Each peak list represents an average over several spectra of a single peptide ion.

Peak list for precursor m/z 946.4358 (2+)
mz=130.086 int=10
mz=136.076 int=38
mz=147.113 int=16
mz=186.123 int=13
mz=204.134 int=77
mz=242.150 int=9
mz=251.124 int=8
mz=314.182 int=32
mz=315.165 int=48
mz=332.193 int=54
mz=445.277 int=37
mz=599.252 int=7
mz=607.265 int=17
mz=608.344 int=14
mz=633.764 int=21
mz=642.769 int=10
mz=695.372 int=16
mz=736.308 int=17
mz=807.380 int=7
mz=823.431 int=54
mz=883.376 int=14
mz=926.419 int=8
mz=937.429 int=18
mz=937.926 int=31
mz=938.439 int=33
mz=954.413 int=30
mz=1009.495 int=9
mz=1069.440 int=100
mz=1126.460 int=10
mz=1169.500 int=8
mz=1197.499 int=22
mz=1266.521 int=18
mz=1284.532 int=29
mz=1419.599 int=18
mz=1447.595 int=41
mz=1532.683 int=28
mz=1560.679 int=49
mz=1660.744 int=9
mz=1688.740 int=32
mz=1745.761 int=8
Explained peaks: y(1) +K at 147.113, y(2) +G at 204.134, y(3) +Q at 332.193, y(4) +L at 445.277, y(5) +Y at 608.344, y(6) +S at 695.372, y(8) +GA at 823.431, y(10) +AD at 1009.495, y(15) 2+ at 807.380, b(5) at 607.265, b(6) +E at 736.308, b(7) +F at 883.376, b(8) +A at 954.413, b(9) +D at 1069.440, b(10) +G at 1126.460, b(11) +A at 1197.499, b(11) 2+ at 599.252, b(12) +S at 1284.532, b(12) 2+ at 642.769, b(13) +Y at 1447.595, b(14) +L at 1560.679, b(15) +Q at 1688.740, b(16) +G at 1745.761, y(1)-NH3 at 130.086, y(2)-H2O at 186.123, y(3)-H2O at 314.182, y(3)-NH3 at 315.165, b(12)-H2O at 1266.521, b(12)-H2O 2+ at 633.764, a(2) at 251.124, a(8) at 926.419, a(11) at 1169.500, a(13) at 1419.599, a(14) at 1532.683, a(15) at 1660.744, prec-H2O 2+ at 937.429, prec-NH3 2+ at 937.926, int(LQ) at 242.150, Imm-Y at 136.076, prec-NH3 2+ isotope at 938.439
Assignment: FMGRDEFADGASYLQGK
Match probability: 99%
PTMs: none
Chemical formula: C83H122N22O27S
Monoisotopic mass: 1890.8570 Da
Cleavages seen: 13 of 16
Source protein: Ketol-acid reductoisomerase (NADP(+)) (ilvC, P05793)
Location: 22-38
Organism: Escherichia coli

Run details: This sample is of Escherichia coli origin. MS/MS fragmentation: HCD.